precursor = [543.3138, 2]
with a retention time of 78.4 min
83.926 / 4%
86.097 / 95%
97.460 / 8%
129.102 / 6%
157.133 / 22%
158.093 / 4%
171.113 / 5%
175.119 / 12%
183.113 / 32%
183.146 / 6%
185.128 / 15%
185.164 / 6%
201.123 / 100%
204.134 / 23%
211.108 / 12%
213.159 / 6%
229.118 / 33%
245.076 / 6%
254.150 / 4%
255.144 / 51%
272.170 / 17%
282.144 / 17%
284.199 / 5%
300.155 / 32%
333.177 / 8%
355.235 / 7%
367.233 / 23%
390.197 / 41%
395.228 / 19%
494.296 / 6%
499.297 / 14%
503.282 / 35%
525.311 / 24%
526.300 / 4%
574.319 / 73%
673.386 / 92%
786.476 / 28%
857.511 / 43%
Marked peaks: 86.097 = immonium L/I, 129.102 = y1-H2O, 157.133 = internal AI-CO, 171.113 = internal VA, 185.128 = internal AI, 185.164 = internal IV-CO, 201.123 = a2, 204.134 = y2, 211.108 = b2-H2O, 213.159 = internal IV, 229.118 = b2, 282.144 = b3-H2O, 284.199 = internal VAI, 300.155 = b3, 333.177 = y3, 355.235 = internal AIVA, 390.197 = y4, 395.228 = b4-H2O, 494.296 = b5-H2O, 503.282 = y5, 574.319 = y6, 673.386 = y7, 786.476 = y8, 857.511 = y9
Likeliest peptide: EVAIVALGEGK
Conf.: 0.99
Mods: none; Elemental formula: C48H84N12O16; Calculated mass: 1084.6128 Da; Precursor error: +0.2 ppm; Share of listed intensity explained: 78%; Backbone bonds with an ion: 8 of 10; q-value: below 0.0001; Order not shown by the fragments: E1-V2, G10-K11

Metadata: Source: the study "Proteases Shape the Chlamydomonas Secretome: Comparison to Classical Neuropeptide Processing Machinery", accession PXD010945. The material is from Chlamydomonas reinhardtii. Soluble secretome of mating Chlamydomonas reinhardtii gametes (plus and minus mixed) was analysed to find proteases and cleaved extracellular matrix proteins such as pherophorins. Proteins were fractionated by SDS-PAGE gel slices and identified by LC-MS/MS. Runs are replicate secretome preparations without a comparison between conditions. Protein digestion was performed with trypsin. Instrument of acquisition: Orbitrap Fusion.